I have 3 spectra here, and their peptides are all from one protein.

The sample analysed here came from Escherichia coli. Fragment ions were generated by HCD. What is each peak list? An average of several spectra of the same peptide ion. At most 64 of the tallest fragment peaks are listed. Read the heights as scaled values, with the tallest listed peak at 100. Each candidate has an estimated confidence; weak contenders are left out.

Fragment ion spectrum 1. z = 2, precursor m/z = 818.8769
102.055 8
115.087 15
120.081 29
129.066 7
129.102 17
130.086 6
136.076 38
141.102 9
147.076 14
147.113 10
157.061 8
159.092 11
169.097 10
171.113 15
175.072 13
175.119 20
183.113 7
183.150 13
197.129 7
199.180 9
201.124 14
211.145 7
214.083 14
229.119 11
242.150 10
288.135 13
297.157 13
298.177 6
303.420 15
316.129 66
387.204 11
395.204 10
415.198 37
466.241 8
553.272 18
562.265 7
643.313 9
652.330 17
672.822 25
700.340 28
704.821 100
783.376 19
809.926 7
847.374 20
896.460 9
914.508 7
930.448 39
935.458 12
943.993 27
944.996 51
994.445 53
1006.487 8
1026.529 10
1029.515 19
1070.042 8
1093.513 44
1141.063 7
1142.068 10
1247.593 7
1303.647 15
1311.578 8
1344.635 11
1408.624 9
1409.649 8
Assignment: LDPW(diox)VFM(ox)FSAGYR
Match probability: 0.99
Ion assignments:
102.055 8 ?
115.087 15 ?
120.081 29 imm. F
129.066 7 AG internal
129.102 17 ?
130.086 6 ?
136.076 38 imm. Y
141.102 9 ?
147.076 14 ?
147.113 10 ?
157.061 8 ?
159.092 11 imm. W
169.097 10 ?
171.113 15 ?
175.072 13 ?
175.119 20 y1
183.113 7 ?
183.150 13 ?
197.129 7 ?
199.180 9 ?
201.124 14 a2
211.145 7 ?
214.083 14 ?
229.119 11 b2
242.150 10 ?
288.135 13 PW(diox)-CO internal
297.157 13 ?
298.177 6 a3
303.420 15 ?
316.129 66 PW(diox) internal
387.204 11 ?
395.204 10 y3
415.198 37 PW(diox)V internal
466.241 8 y4
553.272 18 y5
562.265 7 PW(diox)VF internal
643.313 9 b5
652.330 17 ?
672.822 25 y11-CH4SO 2+
700.340 28 y6
704.821 100 y11 2+
783.376 19 y7-CH4SO
809.926 7 ?
847.374 20 y7
896.460 9 ?
914.508 7 ?
930.448 39 y8-CH4SO
935.458 12 ?
943.993 27 ?
944.996 51 ?
994.445 53 y8
1006.487 8 ?
1026.529 10 ?
1029.515 19 y9-CH4SO
1070.042 8 ?
1093.513 44 y9
1141.063 7 ?
1142.068 10 ?
1247.593 7 y10-CH4SO
1303.647 15 ?
1311.578 8 y10
1344.635 11 y11-CH4SO
1408.624 9 y11
1409.649 8 y11 isotope

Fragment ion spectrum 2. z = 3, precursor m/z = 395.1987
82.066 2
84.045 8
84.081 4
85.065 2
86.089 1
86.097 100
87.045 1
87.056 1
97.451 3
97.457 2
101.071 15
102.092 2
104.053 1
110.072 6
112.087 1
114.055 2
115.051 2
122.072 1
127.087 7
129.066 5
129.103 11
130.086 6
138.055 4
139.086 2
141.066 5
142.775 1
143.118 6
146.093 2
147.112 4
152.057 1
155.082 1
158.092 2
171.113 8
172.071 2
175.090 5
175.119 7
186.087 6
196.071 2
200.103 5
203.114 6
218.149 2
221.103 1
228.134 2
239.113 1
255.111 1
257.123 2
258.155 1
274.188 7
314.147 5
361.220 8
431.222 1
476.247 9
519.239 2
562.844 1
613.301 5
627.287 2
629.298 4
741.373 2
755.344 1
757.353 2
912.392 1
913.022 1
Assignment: LGGAQ(ox)QHDSVR
Match probability: 0.99
Ion assignments:
82.066 2 ?
84.045 8 imm. Q-NH3
84.081 4 ?
85.065 2 ?
86.089 1 ?
86.097 100 imm. L/I
87.045 1 ?
87.056 1 GG-CO internal
97.451 3 ?
97.457 2 ?
101.071 15 imm. Q
102.092 2 ?
104.053 1 ?
110.072 6 imm. H
112.087 1 imm. R-NH3
114.055 2 ?
115.051 2 GG internal
122.072 1 ?
127.087 7 ?
129.066 5 GA internal
129.103 11 ?
130.086 6 ?
138.055 4 ?
139.086 2 ?
141.066 5 ?
142.775 1 ?
143.118 6 a2
146.093 2 ?
147.112 4 ?
152.057 1 ?
155.082 1 ?
158.092 2 y1-NH3
171.113 8 b2
172.071 2 ?
175.090 5 ?
175.119 7 y1
186.087 6 GGA internal
196.071 2 ?
200.103 5 ?
203.114 6 ?
218.149 2 ?
221.103 1 ?
228.134 2 b3
239.113 1 ?
255.111 1 ?
257.123 2 ?
258.155 1 ?
274.188 7 y2
314.147 5 ?
361.220 8 y3
431.222 1 ?
476.247 9 y4
519.239 2 ?
562.844 1 ?
613.301 5 y5
627.287 2 ?
629.298 4 ?
741.373 2 ?
755.344 1 ?
757.353 2 ?
912.392 1 ?
913.022 1 ?

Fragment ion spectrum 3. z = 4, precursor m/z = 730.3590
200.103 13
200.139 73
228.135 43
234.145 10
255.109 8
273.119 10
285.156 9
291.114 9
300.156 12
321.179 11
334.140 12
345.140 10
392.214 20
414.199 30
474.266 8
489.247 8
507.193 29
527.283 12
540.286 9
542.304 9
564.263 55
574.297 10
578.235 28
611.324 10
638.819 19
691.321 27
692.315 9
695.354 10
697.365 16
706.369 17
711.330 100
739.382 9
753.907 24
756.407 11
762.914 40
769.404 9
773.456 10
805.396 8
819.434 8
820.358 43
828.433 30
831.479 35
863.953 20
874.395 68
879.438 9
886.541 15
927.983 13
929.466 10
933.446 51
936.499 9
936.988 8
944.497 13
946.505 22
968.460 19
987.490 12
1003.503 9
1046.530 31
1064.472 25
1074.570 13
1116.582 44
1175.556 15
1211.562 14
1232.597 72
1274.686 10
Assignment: ATGDIATVHHLPPTLMAQW(kyn)YFGDASSK
Match probability: 0.99
Ion assignments:
200.103 13 ?
200.139 73 ?
228.135 43 ?
234.145 10 y2
255.109 8 ?
273.119 10 ?
285.156 9 ?
291.114 9 ?
300.156 12 DIA internal
321.179 11 y3
334.140 12 ?
345.140 10 b4
392.214 20 y4
414.199 30 ?
474.266 8 ?
489.247 8 ?
507.193 29 ?
527.283 12 ?
540.286 9 PPTLM internal
542.304 9 ?
564.263 55 y6
574.297 10 ?
578.235 28 ?
611.324 10 PPTLMA internal
638.819 19 ?
691.321 27 ?
692.315 9 ?
695.354 10 ?
697.365 16 b14-H2O 2+
706.369 17 b14 2+
711.330 100 y7
739.382 9 ?
753.907 24 b15-H2O 2+
756.407 11 ?
762.914 40 b15 2+
769.404 9 ?
773.456 10 ?
805.396 8 ?
819.434 8 b16-H2O 2+
820.358 43 ?
828.433 30 b16 2+
831.479 35 ?
863.953 20 b17 2+
874.395 68 y8
879.438 9 ?
886.541 15 ?
927.983 13 b18 2+
929.466 10 ?
933.446 51 ?
936.499 9 ?
936.988 8 ?
944.497 13 ?
946.505 22 ?
968.460 19 ?
987.490 12 ?
1003.503 9 b10
1046.530 31 ?
1064.472 25 y9
1074.570 13 ?
1116.582 44 b11
1175.556 15 ?
1211.562 14 ?
1232.597 72 ?
1274.686 10 ?

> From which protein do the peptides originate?
Outer membrane protein W (ompW, P0A915).

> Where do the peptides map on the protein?
ATGDIATVHHLPPTLMAQWYFGDASSK (90-116), LGGAQQHDSVR (188-198), LDPWVFMFSAGYR (199-211).

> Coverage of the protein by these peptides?
Together they cover 51 out of 212 residues (24%).